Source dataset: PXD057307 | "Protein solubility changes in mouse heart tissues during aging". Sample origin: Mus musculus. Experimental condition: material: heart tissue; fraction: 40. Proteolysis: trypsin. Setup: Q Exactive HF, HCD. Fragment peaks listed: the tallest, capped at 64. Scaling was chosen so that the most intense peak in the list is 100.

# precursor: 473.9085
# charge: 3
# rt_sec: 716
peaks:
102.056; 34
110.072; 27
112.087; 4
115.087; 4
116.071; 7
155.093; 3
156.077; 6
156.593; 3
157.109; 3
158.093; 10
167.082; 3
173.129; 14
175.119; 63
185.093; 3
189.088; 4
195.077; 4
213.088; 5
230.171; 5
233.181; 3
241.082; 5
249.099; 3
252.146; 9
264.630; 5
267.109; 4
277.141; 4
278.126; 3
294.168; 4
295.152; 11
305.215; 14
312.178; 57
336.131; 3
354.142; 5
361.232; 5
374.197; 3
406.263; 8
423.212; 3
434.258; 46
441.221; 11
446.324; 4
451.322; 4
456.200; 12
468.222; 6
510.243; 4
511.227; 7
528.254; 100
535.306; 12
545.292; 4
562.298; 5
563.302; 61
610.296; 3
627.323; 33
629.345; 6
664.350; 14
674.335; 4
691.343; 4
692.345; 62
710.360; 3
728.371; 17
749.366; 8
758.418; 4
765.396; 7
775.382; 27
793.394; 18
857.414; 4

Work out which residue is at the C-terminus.
Arginine, symbol R.

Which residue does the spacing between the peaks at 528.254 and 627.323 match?
The separation is 99.069, consistent with valine (V) at residue mass 99.068.

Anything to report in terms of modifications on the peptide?
Yes, this peptide carries a TMTpro tag on the N-terminus.

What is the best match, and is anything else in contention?
[TMTpro]-EEETVSEHR
Reliability: 0.99

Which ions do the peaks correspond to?
175.119: y1; 312.178: y2; 156.593: y2^2+; 441.221: y3; 528.254: y4; 264.630: y4^2+; 627.323: y5; 728.371: y6; 857.414: y7; 434.258: b1; 563.302: b2; 692.345: b3; 793.394: b4; 157.109: y1-H2O; 158.093: y1-NH3; 294.168: y2-H2O; 295.152: y2-NH3; 423.212: y3-H2O; 510.243: y4-H2O; 511.227: y4-NH3; 610.296: y5-NH3; 710.360: y6-H2O; 545.292: b2-H2O; 674.335: b3-H2O; 775.382: b4-H2O; 406.263: a1; 535.306: a2; 664.350: a3; 765.396: a4; 249.099: internal EH-H2O; 267.109: internal EH; 336.131: internal SEH-H2O; 354.142: internal SEH; 102.056: E immonium; 110.072: H immonium; 112.087: R-NH3 immonium; 305.215: tag ion

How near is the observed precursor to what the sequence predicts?
+5.2 ppm, based on a calculated m/z of 473.9060.

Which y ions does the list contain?
y1, y2, y3, y4, y5, y6 and y7.